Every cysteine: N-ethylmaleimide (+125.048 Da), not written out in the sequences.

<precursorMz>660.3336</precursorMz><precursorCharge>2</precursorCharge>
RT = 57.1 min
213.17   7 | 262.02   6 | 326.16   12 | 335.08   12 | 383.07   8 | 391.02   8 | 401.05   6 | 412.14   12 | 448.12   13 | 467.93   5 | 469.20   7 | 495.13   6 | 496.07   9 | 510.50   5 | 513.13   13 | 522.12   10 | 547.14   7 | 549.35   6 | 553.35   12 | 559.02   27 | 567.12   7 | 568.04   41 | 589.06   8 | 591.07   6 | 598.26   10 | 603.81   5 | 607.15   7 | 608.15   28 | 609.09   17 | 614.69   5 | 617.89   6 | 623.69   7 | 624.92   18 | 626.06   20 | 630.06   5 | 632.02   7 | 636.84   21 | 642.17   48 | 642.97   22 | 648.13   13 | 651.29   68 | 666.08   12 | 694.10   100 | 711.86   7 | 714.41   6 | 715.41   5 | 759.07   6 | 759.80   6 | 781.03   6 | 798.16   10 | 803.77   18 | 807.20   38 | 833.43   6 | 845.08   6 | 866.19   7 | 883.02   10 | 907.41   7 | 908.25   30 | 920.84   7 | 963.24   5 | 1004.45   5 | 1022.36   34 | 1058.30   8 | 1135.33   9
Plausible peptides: {"LALNTLGDMESR": "99%"}
Modifications: none
Formula: C54H94N16O20S
Calculated monoisotopic mass: 1318.6551 Da
Intensity explained: 49%
Bond coverage: 9 of 11
Neutral mass: 1318.653 Da
Residues whose order the peaks leave open: G7-D8, S11-R12
Annotated peaks: 262.02: y2, 391.02: y3, 412.14: b4, 495.13: b5-H2O, 496.07: b5-NH3, 513.13: b5, 522.12: y4, 568.04: y10++, 598.26: a6, 603.81: y11++, 608.15: b6-H2O, 651.29: precursor-H2O++, 694.10: y6, 798.16: b8, 807.20: y7, 908.25: y8, 1022.36: y9, 1058.30: b10, 1135.33: y10

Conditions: Digestion protease: trypsin. These are CID spectra acquired on Orbitrap Fusion Lumos. Fragment masses are of low resolution, good to about 0.5 m/z.